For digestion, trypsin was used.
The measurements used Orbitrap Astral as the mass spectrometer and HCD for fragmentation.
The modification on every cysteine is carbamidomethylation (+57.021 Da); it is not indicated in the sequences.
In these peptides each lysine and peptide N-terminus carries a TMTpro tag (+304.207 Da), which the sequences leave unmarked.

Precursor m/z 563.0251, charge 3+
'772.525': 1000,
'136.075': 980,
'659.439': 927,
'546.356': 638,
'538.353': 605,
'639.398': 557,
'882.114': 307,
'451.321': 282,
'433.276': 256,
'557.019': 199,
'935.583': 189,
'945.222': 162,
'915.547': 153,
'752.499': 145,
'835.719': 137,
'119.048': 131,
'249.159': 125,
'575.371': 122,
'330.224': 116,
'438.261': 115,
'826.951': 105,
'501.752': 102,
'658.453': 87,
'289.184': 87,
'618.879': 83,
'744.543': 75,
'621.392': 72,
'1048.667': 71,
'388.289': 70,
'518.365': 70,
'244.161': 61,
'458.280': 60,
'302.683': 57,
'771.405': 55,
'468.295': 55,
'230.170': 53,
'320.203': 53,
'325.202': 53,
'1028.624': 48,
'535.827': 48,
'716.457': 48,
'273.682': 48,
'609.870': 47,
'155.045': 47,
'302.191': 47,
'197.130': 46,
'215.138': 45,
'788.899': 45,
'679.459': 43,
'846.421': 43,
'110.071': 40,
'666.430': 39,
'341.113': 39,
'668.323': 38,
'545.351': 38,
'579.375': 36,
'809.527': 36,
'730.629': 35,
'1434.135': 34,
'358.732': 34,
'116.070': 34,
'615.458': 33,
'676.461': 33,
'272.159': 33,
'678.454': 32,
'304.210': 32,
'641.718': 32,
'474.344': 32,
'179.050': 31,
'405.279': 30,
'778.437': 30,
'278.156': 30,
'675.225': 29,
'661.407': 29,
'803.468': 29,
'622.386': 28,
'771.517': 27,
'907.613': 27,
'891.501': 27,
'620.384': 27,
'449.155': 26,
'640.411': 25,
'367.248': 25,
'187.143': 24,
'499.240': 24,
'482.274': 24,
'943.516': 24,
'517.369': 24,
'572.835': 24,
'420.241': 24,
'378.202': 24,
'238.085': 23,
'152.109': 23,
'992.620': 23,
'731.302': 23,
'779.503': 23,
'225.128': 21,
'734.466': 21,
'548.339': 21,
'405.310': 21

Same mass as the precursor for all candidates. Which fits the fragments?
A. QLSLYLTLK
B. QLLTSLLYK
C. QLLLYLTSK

C

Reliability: 0.99
Peak assignments: y1+ +K = 451.321, y2+ +S = 538.353, y3+ +T = 639.398, y3++ = 320.203, y4+ +L = 752.499, y5+ +Y = 915.547, y5++ = 458.280, y6+ +L = 1028.624, b1+ +Q = 433.276, b2+ +L = 546.356, b3+ +L = 659.439, b4+ +L = 772.525, b5+ +Y = 935.583, b6+ +L = 1048.667, y3-H2O+ = 621.392, y4-H2O+ = 734.466, a1+ = 405.279, a2+ = 518.365, precursor-H2O+++ = 557.019, int LT-CO = 187.143, int LT-H2O = 197.130, int LT = 215.138, int YLT = 378.202, Y immonium = 136.075